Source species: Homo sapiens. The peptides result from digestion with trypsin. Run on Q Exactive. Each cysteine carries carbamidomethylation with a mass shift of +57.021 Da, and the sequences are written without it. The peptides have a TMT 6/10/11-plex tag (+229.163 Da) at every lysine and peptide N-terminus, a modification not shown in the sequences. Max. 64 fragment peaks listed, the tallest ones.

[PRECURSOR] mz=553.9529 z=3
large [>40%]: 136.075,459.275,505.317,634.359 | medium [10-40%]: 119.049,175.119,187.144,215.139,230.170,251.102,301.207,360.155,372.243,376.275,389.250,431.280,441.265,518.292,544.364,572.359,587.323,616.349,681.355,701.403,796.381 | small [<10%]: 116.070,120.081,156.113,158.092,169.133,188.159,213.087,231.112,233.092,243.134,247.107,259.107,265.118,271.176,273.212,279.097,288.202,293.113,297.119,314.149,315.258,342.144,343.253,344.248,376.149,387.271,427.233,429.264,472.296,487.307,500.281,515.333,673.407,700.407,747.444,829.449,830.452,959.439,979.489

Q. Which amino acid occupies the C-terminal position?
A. Arginine, symbol R.

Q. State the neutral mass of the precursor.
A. 1658.837 Da, found by subtracting 1.00728 from the m/z and multiplying the difference by 3.

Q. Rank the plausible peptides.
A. AASLEYDYETIR 0.99

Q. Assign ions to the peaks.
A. imm. Y 136.08, y1-NH3 158.09, y1 175.12, int. TI-CO 187.14, int. TI 215.14, cleaved tag 230.17, int. LE 243.13, int. YD-CO 251.10, int. EY-CO 265.12, y2-NH3 271.18, a1 273.21, int. YD 279.10, y2 288.20, int. EY 293.11, b1 301.21, a2 344.25, b2 372.24, y3 389.25, a3 431.28, b3-H2O 441.27, b3 459.28, y4-H2O 500.28, y4 518.29, a4 544.36, b4 572.36, a5 673.41, y5 681.36, b5 701.40, y6 796.38, y7 959.44, b7 979.49

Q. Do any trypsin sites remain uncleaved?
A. No, none.

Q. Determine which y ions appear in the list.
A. y1, y2, y3, y4, y5, y6 and y7.